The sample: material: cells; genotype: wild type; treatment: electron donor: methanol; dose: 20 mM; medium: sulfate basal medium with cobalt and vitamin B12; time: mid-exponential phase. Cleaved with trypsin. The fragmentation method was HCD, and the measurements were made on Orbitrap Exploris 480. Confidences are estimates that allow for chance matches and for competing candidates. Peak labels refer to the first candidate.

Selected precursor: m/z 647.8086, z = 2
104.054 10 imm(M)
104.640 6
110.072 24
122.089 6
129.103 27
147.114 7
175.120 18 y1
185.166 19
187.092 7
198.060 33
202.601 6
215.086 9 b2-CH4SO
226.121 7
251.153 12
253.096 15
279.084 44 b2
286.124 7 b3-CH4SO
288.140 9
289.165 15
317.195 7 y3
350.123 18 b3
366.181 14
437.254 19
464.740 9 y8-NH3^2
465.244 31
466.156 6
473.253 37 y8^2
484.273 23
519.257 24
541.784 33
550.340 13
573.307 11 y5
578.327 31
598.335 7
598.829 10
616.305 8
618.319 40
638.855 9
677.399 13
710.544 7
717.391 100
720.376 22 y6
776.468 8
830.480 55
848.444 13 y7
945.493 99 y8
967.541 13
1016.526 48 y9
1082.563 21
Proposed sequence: MM[Oxidation]APQFQQAAR
Confidence: tentative, 55%
Not ruled out: M[Oxidation]MAPQFQQAAR, tentative, 45%
The fragments leave the site open.
Protein match: Thioredoxin (C3Y92_06075, A0A4P6HI54)
Precursor neutral mass: 1293.603 Da
Further peaks fit a co-eluting peptide: VLDHLVVTENR/2 at m/z 647.86, with 289.165 [y2] | 519.257 [y4] | 677.399 [b6] | 717.391 [y6] | 776.468 [b7] | 830.480 [y7] | 967.541 [y8] | 1082.563 [y9]